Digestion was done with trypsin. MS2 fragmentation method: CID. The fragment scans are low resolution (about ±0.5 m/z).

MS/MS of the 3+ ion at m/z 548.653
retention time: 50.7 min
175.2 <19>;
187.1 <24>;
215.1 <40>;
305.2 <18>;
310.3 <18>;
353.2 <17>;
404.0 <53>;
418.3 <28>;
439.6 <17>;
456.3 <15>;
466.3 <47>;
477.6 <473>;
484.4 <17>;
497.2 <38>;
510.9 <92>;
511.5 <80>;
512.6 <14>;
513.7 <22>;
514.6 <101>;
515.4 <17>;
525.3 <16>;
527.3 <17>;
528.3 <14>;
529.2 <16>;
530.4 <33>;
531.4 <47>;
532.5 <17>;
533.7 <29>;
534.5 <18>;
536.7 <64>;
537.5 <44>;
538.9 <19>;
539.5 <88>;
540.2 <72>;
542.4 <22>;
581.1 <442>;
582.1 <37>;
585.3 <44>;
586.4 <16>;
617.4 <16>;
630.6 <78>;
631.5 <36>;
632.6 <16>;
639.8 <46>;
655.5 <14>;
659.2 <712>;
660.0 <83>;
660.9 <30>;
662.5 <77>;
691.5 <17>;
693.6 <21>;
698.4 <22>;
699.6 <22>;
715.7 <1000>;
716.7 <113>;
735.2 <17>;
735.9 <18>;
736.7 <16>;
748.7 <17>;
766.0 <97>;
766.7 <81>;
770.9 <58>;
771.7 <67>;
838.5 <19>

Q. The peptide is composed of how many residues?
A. Residue count: 14.

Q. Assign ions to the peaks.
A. {"y3 +NER": 418.3, "y9²⁺": 581.1, "y10²⁺ +V": 630.6, "y11²⁺ +G": 659.2, "y12²⁺ +I": 715.7, "y12³⁺": 477.6, "y13²⁺ +T": 766.0, "b2 +LT": 215.1, "b5-H2O": 466.3, "a2": 187.1}

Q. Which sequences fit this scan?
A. LTIGVPKEIFKNER
Chance of being right: 99%